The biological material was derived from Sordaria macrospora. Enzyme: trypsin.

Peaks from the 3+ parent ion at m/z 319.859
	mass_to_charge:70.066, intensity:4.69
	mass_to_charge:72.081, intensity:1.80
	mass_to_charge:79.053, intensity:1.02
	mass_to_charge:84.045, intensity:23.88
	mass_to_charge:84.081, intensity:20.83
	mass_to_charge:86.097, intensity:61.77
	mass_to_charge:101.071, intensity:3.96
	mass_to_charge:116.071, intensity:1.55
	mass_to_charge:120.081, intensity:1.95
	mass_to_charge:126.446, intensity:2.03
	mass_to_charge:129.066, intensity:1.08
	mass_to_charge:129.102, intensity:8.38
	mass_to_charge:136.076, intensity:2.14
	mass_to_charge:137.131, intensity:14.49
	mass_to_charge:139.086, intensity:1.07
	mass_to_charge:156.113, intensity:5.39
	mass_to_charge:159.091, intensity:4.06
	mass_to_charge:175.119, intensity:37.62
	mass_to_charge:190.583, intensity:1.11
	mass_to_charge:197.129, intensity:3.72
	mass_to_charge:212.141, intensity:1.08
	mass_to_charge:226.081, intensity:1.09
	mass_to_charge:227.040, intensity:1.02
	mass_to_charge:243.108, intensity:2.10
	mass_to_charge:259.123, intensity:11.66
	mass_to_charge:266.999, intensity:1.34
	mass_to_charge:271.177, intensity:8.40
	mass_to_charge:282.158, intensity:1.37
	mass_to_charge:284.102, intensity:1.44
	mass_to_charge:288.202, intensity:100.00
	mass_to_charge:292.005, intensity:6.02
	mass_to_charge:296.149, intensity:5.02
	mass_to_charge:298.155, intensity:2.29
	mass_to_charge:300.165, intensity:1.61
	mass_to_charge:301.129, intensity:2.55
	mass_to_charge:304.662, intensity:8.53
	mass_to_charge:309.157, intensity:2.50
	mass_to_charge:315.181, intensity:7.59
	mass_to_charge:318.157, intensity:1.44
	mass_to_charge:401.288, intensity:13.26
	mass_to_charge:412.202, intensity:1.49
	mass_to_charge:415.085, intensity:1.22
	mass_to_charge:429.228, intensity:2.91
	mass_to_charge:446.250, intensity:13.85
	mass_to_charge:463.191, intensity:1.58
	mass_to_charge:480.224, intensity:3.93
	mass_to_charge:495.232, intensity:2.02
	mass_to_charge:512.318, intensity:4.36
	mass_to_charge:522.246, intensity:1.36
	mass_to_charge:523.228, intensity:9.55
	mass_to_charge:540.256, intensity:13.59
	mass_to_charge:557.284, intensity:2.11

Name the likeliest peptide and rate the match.
KWNQIIR (secure, 99%)

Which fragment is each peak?
Q-17 immonium = 84.045; K-17 immonium = 84.081; L/I immonium = 86.097; Q immonium = 101.071; W immonium = 159.091; y1 = 175.119; internal NQ = 243.108; y2-17 = 271.177; y2 = 288.202; b2-17 = 298.155; internal WN = 301.129; b2 = 315.181; y3 = 401.288; b3-17 = 412.202; b3 = 429.228; y4-17 = 512.318; b4-17 = 540.256; b4 = 557.284

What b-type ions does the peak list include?
b2, b3 and b4.

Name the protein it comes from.
Protein YAE1 (SMACR_00500, A0A8S8ZZH4), residues 299 to 305.

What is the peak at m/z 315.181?
What appears at m/z 315.181 is b2, namely the first 2 residues (KW), charge 1+.

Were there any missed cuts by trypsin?
It contains 1, located after K1.